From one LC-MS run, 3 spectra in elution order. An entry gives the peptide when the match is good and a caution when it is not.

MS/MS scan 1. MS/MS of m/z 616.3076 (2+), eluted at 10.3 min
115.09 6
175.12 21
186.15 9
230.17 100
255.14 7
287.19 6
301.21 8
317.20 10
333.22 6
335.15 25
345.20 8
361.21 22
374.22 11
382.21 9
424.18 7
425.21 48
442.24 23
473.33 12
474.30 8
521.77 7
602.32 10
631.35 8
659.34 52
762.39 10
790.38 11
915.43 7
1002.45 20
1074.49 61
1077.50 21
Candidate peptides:
1) (tmt)-SGPMGMP(ox)GPR, probability 0.70
Identified fragments:
115.09 6 unknown
175.12 21 y1
186.15 9 unknown
230.17 100 tag ion
255.14 7 y2-NH3
287.19 6 unknown
301.21 8 unknown
317.20 10 b1
333.22 6 unknown
335.15 25 unknown
345.20 8 unknown
361.21 22 unknown
374.22 11 b2
382.21 9 unknown
424.18 7 unknown
425.21 48 y4-NH3
442.24 23 y4
473.33 12 unknown
474.30 8 unknown
521.77 7 unknown
602.32 10 b4
631.35 8 a5
659.34 52 b5
762.39 10 a6
790.38 11 b6
915.43 7 y9
1002.45 20 unknown
1074.49 61 unknown
1077.50 21 unknown

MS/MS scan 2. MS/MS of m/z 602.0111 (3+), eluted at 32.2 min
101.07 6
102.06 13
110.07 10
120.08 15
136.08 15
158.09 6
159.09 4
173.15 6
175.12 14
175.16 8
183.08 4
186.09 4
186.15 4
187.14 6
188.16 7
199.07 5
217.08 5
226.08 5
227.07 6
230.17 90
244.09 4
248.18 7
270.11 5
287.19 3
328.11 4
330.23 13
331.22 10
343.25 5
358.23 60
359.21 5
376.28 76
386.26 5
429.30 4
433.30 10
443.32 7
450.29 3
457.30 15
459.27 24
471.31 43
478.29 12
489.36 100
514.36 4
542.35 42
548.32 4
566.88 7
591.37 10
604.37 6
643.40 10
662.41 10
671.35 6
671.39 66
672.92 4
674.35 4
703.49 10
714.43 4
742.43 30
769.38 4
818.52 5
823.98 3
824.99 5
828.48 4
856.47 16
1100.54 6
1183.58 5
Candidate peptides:
1) (tmt)-QLAEANEDTILK(tmt) selected as M+1, probability 0.99
PTMs: a TMT 6/10/11-plex tag on the N-terminus and a TMT 6/10/11-plex tag on K12 | Intensity explained: 70% | Cleavages seen: 10 of 11 | Residues the ladder does not order: T9-I10
Identified fragments:
101.07 6 immonium Q
102.06 13 immonium E
110.07 10 unknown
120.08 15 unknown
136.08 15 unknown
158.09 6 int AN-CO
159.09 4 unknown
173.15 6 unknown
175.12 14 unknown
175.16 8 unknown
183.08 4 unknown
186.09 4 int AN
186.15 4 unknown
187.14 6 unknown
188.16 7 unknown
199.07 5 int DT-H2O
217.08 5 int DT
226.08 5 int NE-H2O
227.07 6 unknown
230.17 90 tag ion
244.09 4 int NE
248.18 7 unknown
270.11 5 unknown
287.19 3 unknown
328.11 4 unknown
330.23 13 a1
331.22 10 unknown
343.25 5 unknown
358.23 60 b1
359.21 5 unknown
376.28 76 y1
386.26 5 unknown
429.30 4 unknown
433.30 10 unknown
443.32 7 a2
450.29 3 unknown
457.30 15 unknown
459.27 24 unknown
471.31 43 b2
478.29 12 unknown
489.36 100 y2
514.36 4 a3
542.35 42 b3
548.32 4 unknown
566.88 7 unknown
591.37 10 unknown
604.37 6 unknown
643.40 10 a4
662.41 10 unknown
671.35 6 unknown
671.39 66 b4
672.92 4 unknown
674.35 4 unknown
703.49 10 y4
714.43 4 a5
742.43 30 b5
769.38 4 unknown
818.52 5 y5
823.98 3 unknown
824.99 5 unknown
828.48 4 a6
856.47 16 b6
1100.54 6 b8
1183.58 5 b9-H2O

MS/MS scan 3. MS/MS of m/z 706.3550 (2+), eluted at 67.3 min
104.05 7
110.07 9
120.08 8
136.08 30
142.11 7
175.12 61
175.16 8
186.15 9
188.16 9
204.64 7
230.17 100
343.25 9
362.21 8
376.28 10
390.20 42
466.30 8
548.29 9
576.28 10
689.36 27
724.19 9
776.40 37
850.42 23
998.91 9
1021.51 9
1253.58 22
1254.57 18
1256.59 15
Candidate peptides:
1) (tmt)-C(cam)WISIMSER selected as M+1, probability 0.99
PTMs: a TMT 6/10/11-plex tag on the N-terminus and carbamidomethylation on C1 | Intensity explained: 60% | Cleavages seen: 5 of 8 | Residues the ladder does not order: I5-E8
Identified fragments:
104.05 7 immonium M
110.07 9 unknown
120.08 8 unknown
136.08 30 unknown
142.11 7 unknown
175.12 61 y1
175.16 8 unknown
186.15 9 unknown
188.16 9 unknown
204.64 7 unknown
230.17 100 tag ion
343.25 9 unknown
362.21 8 a1
376.28 10 unknown
390.20 42 b1
466.30 8 unknown
548.29 9 a2
576.28 10 b2
689.36 27 b3
724.19 9 unknown
776.40 37 b4
850.42 23 unknown
998.91 9 unknown
1021.51 9 y8
1253.58 22 unknown
1254.57 18 unknown
1256.59 15 unknown

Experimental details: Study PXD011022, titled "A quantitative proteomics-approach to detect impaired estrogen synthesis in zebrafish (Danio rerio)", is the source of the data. The sample is from Danio rerio. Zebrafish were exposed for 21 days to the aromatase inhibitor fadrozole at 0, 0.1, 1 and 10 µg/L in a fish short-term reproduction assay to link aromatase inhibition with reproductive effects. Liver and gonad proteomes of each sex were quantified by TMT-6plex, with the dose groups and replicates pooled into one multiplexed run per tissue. The digestion used trypsin. For these measurements the instrument was Q Exactive.